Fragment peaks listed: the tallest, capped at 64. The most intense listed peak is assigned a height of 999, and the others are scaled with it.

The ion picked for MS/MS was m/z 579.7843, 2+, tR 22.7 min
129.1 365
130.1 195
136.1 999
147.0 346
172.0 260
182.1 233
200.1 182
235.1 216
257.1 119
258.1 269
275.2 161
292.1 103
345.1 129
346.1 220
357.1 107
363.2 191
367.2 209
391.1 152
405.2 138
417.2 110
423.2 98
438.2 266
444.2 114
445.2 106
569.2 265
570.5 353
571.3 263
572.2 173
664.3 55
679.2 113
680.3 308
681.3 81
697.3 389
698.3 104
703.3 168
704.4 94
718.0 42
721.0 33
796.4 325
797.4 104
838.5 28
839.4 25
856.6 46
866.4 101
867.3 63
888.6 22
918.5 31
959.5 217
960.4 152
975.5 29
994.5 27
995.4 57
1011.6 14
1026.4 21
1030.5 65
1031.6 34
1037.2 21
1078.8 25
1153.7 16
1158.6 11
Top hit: QAYVQMYQK, very strong, 99%
Calculated monoisotopic mass: 1157.5539 Da; Explained intensity: 73%; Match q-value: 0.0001; Precursor neutral mass: 1157.554 Da; Order taken from the database: none
Identified fragments:
mz,ion
129.1,y1-H2O+
136.1,Imm-Y
147.0,y1+
172.0,a2+
182.1,b2-H2O+
200.1,b2+
257.1,y2-H2O+
258.1,y2-NH3+
275.2,y2+
345.1,b3-H2O+
346.1,b3-NH3+
363.2,b3+
438.2,y3+
444.2,b4-H2O+
569.2,y4+
570.5,precursor-H2O++
680.3,y5-NH3+
681.3,y5-NH3+ 13C
697.3,y5+
698.3,y5+ 13C
703.3,b6-H2O+
704.4,b6-H2O+ 13C
796.4,y6+
797.4,y6+ 13C
866.4,b7-H2O+
959.5,y7+
960.4,y7+ 13C
994.5,b8-H2O+
995.4,b8-NH3+
1030.5,y8+
1031.6,y8+ 13C

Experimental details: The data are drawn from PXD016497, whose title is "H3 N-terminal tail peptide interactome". The sample analysed here came from Xenopus laevis. The sample: material: egg extract; extract: biotinylated H3.3 N-terminal tail peptide pull-down, streptavidin beads. Enzyme: trypsin. The instrument in this experiment was Orbitrap Fusion; ions were fragmented by HCD. Fragment m/z values are accurate only to about 0.5.